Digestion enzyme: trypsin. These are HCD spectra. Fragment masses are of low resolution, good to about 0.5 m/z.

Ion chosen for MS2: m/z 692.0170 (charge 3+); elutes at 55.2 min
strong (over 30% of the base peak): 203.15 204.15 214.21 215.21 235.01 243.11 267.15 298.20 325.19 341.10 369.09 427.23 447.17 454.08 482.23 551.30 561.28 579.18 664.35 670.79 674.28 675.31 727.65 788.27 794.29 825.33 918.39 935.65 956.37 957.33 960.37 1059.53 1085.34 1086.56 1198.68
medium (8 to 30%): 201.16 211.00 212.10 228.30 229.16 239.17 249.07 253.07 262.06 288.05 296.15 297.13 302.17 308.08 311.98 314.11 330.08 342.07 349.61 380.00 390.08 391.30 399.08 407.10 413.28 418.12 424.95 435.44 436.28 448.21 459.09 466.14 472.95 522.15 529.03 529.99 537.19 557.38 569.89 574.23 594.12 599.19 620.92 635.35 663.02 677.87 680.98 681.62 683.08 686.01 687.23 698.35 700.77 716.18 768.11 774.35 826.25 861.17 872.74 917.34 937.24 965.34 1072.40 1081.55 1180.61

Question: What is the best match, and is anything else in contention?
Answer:
- HEISM[Oxidation]IFQHFNLLWSR (99%)

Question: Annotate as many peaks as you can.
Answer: 239.17 (a2); 262.06 (y2); 267.15 (b2); 561.28 (y4); 674.28 (y5 or y10++); 788.27 (y6); 935.65 (y7)